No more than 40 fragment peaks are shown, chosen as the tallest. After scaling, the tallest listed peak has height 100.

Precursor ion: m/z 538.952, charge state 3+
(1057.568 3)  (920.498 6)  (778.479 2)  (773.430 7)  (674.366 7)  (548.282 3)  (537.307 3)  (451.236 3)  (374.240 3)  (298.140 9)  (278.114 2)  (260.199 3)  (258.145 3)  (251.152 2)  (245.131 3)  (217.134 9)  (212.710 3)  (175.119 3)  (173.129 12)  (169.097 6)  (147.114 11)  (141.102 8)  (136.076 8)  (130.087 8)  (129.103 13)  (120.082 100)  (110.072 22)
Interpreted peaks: 147.114 y1, 260.199 y2, 374.240 y3, 537.307 y4, 674.366 y5, 773.430 y6, 920.498 y7, 1057.568 y8, 245.131 b2, 129.103 y1-H2O, 130.087 y1-NH3, 217.134 a2, 141.102 internal PA-CO, 169.097 internal PA, 251.152 internal IH, 278.114 internal YN, 298.140 internal PAE, 451.236 internal AEIH, 110.072 imm. H, 120.082 imm. F, 136.076 imm. Y
ID: FPAEIHFVHYNIK
Confidence: 99%
Other possibilities: none close
Elemental formula: C79H111N19O18 | Monoisotopic mass: 1613.8354 Da | Intensity explained: 90% | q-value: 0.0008 | Protein: carbonic anhydrase (CA4, A0A1B0Y987) | Protein positions: 136-148 | Neutral mass: 1613.834 Da | Order taken from the database: F1-P2, A3-I5

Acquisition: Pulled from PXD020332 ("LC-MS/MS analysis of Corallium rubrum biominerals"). Species sampled: Corallium rubrum. Sample conditions: material: sclerites; extract: insoluble organic matrix (acetic acid insoluble); setting: aquarium-cultured colonies, 18 °C seawater. The protein sample was treated with trypsin for digestion. Recorded on Q Exactive HF.